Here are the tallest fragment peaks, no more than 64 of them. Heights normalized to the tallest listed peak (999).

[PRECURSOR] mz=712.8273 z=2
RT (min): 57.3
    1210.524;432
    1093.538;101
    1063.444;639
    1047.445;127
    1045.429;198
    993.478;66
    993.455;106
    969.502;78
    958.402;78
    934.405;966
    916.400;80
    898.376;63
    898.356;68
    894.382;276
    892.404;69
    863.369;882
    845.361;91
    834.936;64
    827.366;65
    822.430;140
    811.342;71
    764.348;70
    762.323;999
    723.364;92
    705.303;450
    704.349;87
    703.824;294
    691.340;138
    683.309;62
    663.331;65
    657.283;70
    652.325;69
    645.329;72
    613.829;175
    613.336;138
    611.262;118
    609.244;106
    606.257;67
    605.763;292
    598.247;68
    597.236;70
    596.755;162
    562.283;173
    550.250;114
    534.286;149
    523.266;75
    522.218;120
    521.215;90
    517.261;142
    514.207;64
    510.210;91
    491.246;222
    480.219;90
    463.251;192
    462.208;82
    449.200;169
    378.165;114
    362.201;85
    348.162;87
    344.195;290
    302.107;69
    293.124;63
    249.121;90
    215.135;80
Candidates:
1) LTFEATGPSHMSF (prob. 99%)
Formula: C64H93N15O20S; Explained intensity: 66%; Cleavages seen: 7 of 12; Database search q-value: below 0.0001; Protein: Endoplasmic reticulum metallopeptidase 1 (ERMP1, Q7Z2K6); Position in protein: 790-802; Neutral mass: 1423.640 Da; Specificity: one end was not made by the enzyme; Order taken from the database: L1-T2, P8-S9, H10-F13
Explained peaks: internal TF 249.12, b(3)-H2O 344.20, b(3) 362.20, internal TFE 378.17, internal TFEA 449.20, a(4) 463.25, b(4) 491.25, y(4) 521.22, a(5) 534.29, b(5) 562.28, y(11)-H2O++ 596.76, y(11)++ 605.76, b(6)-H2O 645.33, b(6) 663.33, parent-H2O++ 703.82, y(6) 705.30, y(7) 762.32, y(8)-H2O 845.36, y(8) 863.37, y(9)-H2O 916.40, y(9) 934.41, y(10)-H2O 1045.43, y(10) 1063.44, y(11) 1210.52

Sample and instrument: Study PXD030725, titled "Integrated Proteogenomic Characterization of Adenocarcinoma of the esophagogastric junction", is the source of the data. The analysed material came from Homo sapiens. The sample: material: esophagogastric junction tissue. Proteins were proteolysed with trypsin. Analysis was carried out on autoflex.